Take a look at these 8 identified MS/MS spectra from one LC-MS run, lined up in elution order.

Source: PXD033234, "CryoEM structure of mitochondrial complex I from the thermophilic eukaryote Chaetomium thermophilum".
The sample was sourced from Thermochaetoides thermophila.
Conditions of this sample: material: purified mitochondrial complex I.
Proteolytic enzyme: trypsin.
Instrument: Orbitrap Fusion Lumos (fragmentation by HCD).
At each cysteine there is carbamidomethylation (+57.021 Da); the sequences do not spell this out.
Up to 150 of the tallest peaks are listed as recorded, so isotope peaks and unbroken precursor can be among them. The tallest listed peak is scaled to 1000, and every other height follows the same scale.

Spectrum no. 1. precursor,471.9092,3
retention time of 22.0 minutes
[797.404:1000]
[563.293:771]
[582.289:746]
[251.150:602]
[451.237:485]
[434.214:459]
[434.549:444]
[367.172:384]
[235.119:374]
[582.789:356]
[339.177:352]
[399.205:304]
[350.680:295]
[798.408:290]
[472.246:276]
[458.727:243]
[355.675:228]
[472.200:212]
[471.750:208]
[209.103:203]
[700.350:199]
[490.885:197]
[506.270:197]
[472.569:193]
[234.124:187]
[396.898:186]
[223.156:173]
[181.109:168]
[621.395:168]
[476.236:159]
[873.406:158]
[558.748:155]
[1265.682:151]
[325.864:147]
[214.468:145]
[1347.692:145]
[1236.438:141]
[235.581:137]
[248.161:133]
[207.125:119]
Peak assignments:
506.270: y4+
563.293: y5+ +G
700.350: y6+ +H
350.680: y6++
797.404: y7+ +P
399.205: y7++
582.289: y11++
434.214: y12+++ +H
251.150: b2+ +IH
458.727: y8-H2O++
223.156: a2+
181.109: internal HA-CO
207.125: internal HP-CO
209.103: internal HA
235.119: internal HP
367.172: internal HASA
434.549: y12+++ isotope
582.789: y11++ isotope
798.408: y7+ isotope
Peptide matches:
* IHASAHPHGPSFR (0.90)

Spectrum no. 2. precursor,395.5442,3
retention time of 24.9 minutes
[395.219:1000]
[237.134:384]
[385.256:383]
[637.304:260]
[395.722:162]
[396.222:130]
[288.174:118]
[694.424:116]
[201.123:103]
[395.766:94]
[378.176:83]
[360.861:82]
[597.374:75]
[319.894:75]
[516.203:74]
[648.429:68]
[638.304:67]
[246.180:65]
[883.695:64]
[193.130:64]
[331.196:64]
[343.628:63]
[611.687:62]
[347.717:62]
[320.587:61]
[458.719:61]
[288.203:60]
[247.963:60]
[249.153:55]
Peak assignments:
288.203: y2+ +LR
385.256: y3+ +P
193.130: y3++
637.304: b6+
638.304: b6+ isotope
Peptide matches:
* GPRPNDYPLR (0.90)

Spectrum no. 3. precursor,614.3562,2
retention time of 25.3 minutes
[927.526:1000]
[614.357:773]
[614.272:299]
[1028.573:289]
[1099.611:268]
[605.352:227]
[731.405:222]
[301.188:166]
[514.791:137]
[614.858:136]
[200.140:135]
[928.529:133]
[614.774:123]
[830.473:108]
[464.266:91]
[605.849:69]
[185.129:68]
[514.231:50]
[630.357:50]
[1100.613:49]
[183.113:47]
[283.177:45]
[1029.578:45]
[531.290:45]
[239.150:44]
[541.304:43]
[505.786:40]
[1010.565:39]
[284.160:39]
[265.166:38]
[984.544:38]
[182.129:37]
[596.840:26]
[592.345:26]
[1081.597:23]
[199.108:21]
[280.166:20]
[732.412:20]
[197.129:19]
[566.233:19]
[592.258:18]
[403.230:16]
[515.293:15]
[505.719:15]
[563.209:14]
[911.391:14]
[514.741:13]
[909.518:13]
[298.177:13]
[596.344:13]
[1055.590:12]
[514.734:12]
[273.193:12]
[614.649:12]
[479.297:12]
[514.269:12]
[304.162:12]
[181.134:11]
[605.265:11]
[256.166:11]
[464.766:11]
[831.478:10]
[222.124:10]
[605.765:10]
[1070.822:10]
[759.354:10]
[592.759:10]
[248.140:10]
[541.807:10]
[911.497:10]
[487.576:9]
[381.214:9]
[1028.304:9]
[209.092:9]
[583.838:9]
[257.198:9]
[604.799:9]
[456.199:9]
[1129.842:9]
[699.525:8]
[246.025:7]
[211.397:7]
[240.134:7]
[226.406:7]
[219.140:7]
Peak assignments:
304.162: y2+ +ER
403.230: y3+ +V
531.290: y4+ +Q
630.357: y5+ +V
731.405: y6+ +T
830.473: y7+ +V
927.526: y8+ +P
464.266: y8++
1028.573: y9+ +T
514.791: y9++
1099.611: y10+ +A
200.140: b2+ +KA
301.188: b3+ +T
909.518: y8-H2O+
1010.565: y9-H2O+
505.786: y9-H2O++
1081.597: y10-H2O+
541.304: y10-H2O++
182.129: b2-H2O+
183.113: b2-NH3+
283.177: b3-H2O+
284.160: b3-NH3+
381.214: b4-NH3+
479.297: b5-H2O+
273.193: a3+
605.352: parent-H2O++
614.357: parent++
197.129: internal PV
199.108: internal TP
280.166: internal TPV-H2O
298.177: internal TPV
464.766: y8++ isotope
515.293: y9++ isotope
541.807: y10-H2O++ isotope
605.849: parent-H2O++ isotope
614.858: parent++ isotope
732.412: y6+ isotope
831.478: y7+ isotope
928.529: y8+ isotope
1029.578: y9+ isotope
1100.613: y10+ isotope
Peptide matches:
* KATPVTVQVER (0.99)

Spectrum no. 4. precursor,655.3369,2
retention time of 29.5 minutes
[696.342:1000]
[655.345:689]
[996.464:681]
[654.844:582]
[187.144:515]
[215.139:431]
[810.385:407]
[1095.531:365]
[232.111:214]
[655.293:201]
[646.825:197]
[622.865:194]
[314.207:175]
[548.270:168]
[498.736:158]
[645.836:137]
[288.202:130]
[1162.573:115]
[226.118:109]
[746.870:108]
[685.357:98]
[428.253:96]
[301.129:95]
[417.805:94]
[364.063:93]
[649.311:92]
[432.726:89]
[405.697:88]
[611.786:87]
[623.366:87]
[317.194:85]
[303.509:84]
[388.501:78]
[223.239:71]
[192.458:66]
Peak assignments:
696.342: y6+
810.385: y7+ +N
405.697: y7++
996.464: y8+ +W
498.736: y8++
1095.531: y9+ +V
548.270: y9++
215.139: b2+ +TL
314.207: b3+ +V
187.144: a2+
646.825: parent-NH3++
301.129: internal WN
Peptide matches:
* TLVWNPHTGER (0.90)

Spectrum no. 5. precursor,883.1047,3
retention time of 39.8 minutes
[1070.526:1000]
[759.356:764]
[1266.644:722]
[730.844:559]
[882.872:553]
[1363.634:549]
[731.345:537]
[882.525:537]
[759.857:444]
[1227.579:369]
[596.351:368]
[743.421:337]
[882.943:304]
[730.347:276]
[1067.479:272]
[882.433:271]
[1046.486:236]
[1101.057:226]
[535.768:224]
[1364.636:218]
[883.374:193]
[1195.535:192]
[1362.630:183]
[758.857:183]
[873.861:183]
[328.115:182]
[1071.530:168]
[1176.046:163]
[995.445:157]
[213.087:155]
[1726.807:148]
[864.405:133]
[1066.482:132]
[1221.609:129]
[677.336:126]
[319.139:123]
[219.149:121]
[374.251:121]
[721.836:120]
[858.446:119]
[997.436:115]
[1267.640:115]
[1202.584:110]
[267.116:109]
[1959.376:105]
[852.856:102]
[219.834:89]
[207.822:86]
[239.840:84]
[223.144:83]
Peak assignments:
596.351: y5+
743.421: y6+ +F
858.446: y7+ +D
1070.526: y9+ +PD
535.768: y9++
1266.644: y11+ +PV
1101.057: y21++
319.139: b3+ +FGN
213.087: internal PD
328.115: internal PDD
1071.530: y9+ isotope
1267.640: y11+ isotope
Peptide matches:
* FGNQGSVAQAHGQVPVPDDFPPLNR (0.90)

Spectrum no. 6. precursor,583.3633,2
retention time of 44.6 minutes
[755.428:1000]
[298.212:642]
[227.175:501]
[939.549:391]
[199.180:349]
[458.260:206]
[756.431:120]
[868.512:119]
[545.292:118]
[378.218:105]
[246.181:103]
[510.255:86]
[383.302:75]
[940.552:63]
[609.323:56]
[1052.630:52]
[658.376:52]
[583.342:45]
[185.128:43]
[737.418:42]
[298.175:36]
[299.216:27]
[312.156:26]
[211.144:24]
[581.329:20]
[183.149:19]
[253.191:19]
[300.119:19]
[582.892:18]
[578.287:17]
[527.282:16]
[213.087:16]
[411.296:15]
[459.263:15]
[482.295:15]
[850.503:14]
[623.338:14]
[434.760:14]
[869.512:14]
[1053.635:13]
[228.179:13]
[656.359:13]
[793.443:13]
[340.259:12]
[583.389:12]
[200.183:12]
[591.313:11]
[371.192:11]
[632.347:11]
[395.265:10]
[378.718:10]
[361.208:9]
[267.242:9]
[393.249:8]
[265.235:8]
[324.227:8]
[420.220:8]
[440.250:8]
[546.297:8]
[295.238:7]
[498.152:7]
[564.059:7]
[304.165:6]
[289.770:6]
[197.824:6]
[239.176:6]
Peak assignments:
246.181: y2+ +VK
361.208: y3+ +D
458.260: y4+ +P
545.292: y5+ +S
658.376: y6+ +L
755.428: y7+ +P
378.218: y7++
868.512: y8+ +L
434.760: y8++
939.549: y9+ +A
1052.630: y10+ +L
227.175: b2+ +IL
298.212: b3+ +A
411.296: b4+ +L
440.250: y4-H2O+
527.282: y5-H2O+
737.418: y7-H2O+
850.503: y8-H2O+
199.180: a2+
383.302: a4+
183.149: internal LP-CO
185.128: internal LA
211.144: internal LP
213.087: internal PD
298.175: internal PLS
300.119: internal SPD
312.156: internal PDV
324.227: internal LPL
395.265: internal LALP
510.255: internal PLSPD
609.323: internal PLSPDV
200.183: a2+ isotope
228.179: b2+ isotope
299.216: b3+ isotope
378.718: y7++ isotope
459.263: y4+ isotope
546.297: y5+ isotope
756.431: y7+ isotope
869.512: y8+ isotope
940.552: y9+ isotope
1053.635: y10+ isotope
Peptide matches:
* ILALPLSPDVK (0.99)

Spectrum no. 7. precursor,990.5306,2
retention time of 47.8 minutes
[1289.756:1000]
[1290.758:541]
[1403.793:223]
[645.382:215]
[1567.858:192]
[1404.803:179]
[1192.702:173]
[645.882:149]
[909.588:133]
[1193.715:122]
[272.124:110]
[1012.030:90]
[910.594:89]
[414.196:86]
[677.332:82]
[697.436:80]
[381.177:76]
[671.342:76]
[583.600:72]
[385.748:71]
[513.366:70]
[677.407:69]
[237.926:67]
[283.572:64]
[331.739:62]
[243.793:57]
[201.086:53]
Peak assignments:
697.436: y7+
909.588: y9+ +LV
1192.702: y12+ +PAD
1289.756: y13+ +P
645.382: y13++
1403.793: y14+ +N
414.196: b5+
201.086: internal AE
272.124: internal AAE
381.177: internal PPAD
645.882: y13++ isotope
910.594: y9+ isotope
1193.715: y12+ isotope
1290.758: y13+ isotope
1404.803: y14+ isotope
Peptide matches:
* AAAEAYNPPADLVAGLAPLR (0.90)

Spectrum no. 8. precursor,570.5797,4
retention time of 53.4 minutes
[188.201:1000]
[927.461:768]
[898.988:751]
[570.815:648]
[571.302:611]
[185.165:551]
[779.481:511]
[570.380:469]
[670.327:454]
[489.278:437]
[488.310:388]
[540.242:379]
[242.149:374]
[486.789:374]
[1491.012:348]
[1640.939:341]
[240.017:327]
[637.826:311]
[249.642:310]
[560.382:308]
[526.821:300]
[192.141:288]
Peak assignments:
489.278: y4+
637.826: y11++
898.988: y16++
242.149: b3+ +AGL
779.481: b8+
Peptide matches:
* AGLIKPQALIEELSDLVADRK (0.90)